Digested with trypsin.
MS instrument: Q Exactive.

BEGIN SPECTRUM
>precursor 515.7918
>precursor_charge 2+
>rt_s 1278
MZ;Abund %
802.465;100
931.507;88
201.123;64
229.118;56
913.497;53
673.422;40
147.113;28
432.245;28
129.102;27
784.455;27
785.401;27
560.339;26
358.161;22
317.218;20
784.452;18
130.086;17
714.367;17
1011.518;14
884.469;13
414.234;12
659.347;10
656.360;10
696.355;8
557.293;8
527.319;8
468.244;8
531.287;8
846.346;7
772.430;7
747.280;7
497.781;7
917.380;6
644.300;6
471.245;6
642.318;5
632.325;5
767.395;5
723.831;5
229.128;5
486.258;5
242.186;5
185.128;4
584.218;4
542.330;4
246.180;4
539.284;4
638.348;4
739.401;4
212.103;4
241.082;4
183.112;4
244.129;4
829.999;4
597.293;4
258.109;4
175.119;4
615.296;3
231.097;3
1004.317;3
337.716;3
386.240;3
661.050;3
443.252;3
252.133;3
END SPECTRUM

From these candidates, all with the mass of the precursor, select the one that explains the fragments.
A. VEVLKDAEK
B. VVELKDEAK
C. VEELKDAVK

C
b and y ions matched: 5 for A, 3 for B and 14 for C.

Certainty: 0.99
Fragment assignments: 147.113 -> y1, 246.180 -> y2, 317.218 -> y3, 432.245 -> y4, 560.339 -> y5, 673.422 -> y6, 802.465 -> y7, 931.507 -> y8, 229.118 -> b2, 358.161 -> b3, 471.245 -> b4, 714.367 -> b6, 785.401 -> b7, 884.469 -> b8, 129.102 -> y1-H2O, 130.086 -> y1-NH3, 414.234 -> y4-H2O, 542.330 -> y5-H2O, 784.455 -> y7-H2O, 913.497 -> y8-H2O, 696.355 -> b6-H2O, 767.395 -> b7-H2O, 201.123 -> a2, 443.252 -> a4, 242.186 -> internal LK, 244.129 -> internal KD, 486.258 -> internal ELKD